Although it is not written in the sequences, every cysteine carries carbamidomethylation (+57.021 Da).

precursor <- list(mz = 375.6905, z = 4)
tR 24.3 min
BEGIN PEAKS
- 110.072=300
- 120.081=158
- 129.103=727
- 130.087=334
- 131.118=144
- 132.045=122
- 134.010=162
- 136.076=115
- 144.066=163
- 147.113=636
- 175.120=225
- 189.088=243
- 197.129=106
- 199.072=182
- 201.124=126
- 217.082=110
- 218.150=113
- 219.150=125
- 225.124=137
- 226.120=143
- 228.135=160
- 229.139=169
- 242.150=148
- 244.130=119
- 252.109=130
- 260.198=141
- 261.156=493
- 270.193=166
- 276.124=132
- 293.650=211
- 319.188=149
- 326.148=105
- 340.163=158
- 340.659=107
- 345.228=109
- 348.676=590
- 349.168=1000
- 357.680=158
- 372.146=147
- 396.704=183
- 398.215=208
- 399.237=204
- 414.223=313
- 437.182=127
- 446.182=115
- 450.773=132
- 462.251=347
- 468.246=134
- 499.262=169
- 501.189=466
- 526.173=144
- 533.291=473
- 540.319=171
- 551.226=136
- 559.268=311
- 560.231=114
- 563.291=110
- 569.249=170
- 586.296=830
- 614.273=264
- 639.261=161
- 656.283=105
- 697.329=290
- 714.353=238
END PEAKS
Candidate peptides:
* NCRELLQSTHNK	confident, 99%
Modifications: only the fixed ones
Mass error: +1.2 ppm
Matched intensity: 57%
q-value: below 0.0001
Neutral mass: 1498.733 Da
Order not shown by the fragments: N1-E4
Peak annotations: 110.072 Imm-H | 129.103 y1-H2O | 130.087 y1-NH3 | 147.113 y1 | 189.088 int. ST | 242.150 int. LQ | 244.130 y2-NH3 | 252.109 int. HN | 261.156 y2 | 293.650 y5²⁺ | 326.148 int. STH | 348.676 y6-H2O²⁺ | 349.168 y6-NH3²⁺ | 357.680 y6²⁺ | 398.215 y3 | 399.237 int. REL | 414.223 y7²⁺ | 446.182 int. CRE | 462.251 y8-NH3²⁺ | 499.262 y4 | 559.268 int. CREL | 560.231 b4 | 586.296 y5 | 656.283 b5-NH3 | 697.329 y6-NH3 | 714.353 y6

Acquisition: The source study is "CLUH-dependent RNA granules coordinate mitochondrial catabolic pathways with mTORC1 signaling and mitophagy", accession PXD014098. The sample was obtained from Mus musculus. Conditions of this sample: material: primary hepatocytes; genotype: liver-specific Cluh knockout. Digestion protease: trypsin. Mass spectrometer: Q Exactive. Fragmentation method: HCD.